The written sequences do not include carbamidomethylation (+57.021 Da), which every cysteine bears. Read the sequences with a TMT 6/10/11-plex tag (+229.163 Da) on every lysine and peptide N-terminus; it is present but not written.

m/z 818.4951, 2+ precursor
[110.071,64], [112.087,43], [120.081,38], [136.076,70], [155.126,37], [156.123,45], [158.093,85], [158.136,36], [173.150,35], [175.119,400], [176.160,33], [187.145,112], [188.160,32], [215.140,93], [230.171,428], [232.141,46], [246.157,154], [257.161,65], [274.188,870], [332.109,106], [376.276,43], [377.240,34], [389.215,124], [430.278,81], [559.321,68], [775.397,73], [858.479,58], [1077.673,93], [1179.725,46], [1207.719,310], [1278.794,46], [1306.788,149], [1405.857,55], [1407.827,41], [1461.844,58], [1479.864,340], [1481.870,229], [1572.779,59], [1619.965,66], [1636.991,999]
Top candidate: FKTIEEVVGR [high]
PTMs: only the fixed ones
Molecular formula: C69[13C]8H128N16[15N]2O20
Calculated monoisotopic mass: 1634.9761 Da
Mass error: -0.3 ppm
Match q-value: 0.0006
Protein: Aldehyde dehydrogenase, mitochondrial (ALDH2, P05091)
Organism: Homo sapiens
Observed mass: 1634.976 Da
Residues the ladder does not order: K2-E5
Fragment ions: 175.119 (y1), 232.141 (y2), 430.278 (y4), 559.321 (y5), 377.240 (b1), 1077.673 (b5), 158.093 (y1-NH3), 112.087 (imm. R-NH3), 120.081 (imm. F), 230.171 (intact tag)

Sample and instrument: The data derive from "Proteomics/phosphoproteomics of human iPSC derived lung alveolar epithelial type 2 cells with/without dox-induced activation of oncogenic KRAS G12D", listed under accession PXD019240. Source organism: Homo sapiens. Sample conditions: strain: iPSC line with NKX2-1 GFP and SFTPC tdTomato reporters; material: iPSC-derived alveolar epithelial type 2 cells; genotype: doxycycline-inducible KRAS G12D in AAVS1; extract: whole proteome; tmt mix: doxycycline vs vehicle. Proteins were proteolysed with trypsin. Instrument used: Q Exactive HF-X. Charge deconvolution was applied to those fragments whose charge was readable.